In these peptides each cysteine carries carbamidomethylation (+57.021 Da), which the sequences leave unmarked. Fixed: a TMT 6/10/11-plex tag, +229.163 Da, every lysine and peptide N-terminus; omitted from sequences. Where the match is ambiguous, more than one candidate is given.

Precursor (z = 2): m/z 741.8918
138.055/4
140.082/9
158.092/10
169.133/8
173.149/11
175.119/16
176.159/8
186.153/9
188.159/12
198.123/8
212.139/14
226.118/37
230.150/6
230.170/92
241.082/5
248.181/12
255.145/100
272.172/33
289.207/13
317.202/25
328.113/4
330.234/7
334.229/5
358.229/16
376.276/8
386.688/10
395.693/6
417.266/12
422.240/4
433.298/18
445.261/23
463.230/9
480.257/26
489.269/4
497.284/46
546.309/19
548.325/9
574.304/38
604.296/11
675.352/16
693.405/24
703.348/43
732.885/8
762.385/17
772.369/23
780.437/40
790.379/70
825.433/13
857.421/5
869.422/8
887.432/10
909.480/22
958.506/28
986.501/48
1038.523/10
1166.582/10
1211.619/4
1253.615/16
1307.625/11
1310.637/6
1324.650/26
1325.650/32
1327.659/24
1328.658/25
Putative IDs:
1) SQEESPVPQPR | almost certain
Mods: only the fixed ones
Calculated monoisotopic mass: 1481.7677 Da
Precursor error: +0.9 ppm
Intensity explained: 71%
Cleavages seen: 9 of 10
Neutral mass: 1481.769 Da
Order not shown by the fragments: P8-Q9
Peak identities:
* 158.092 = y1-17
* 175.119 = y1
* 198.123 = int. PQ-28
* 226.118 = int. PQ
* 230.170 = intact tag
* 255.145 = y2-17
* 272.172 = y2
* 289.207 = a1
* 317.202 = b1
* 417.266 = a2
* 422.240 = int. PVPQ
* 445.261 = b2
* 480.257 = y4-17
* 497.284 = y4
* 546.309 = a3
* 574.304 = b3
* 675.352 = a4
* 693.405 = y6
* 703.348 = b4
* 732.885 = precursor-18^2
* 762.385 = a5
* 772.369 = b5-18
* 780.437 = y7
* 790.379 = b5
* 869.422 = b6-18
* 887.432 = b6
* 909.480 = y8
* 958.506 = a7
* 986.501 = b7
* 1038.523 = y9
* 1166.582 = y10
* 1211.619 = b9

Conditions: Derived from Rattus norvegicus. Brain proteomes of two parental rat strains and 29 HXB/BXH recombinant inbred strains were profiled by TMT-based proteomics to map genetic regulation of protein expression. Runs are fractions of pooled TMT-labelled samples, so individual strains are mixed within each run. The sample: material: whole brain. The peptides come from proteins digested with trypsin. Fragmentation was carried out by HCD, with Orbitrap Fusion as the instrument.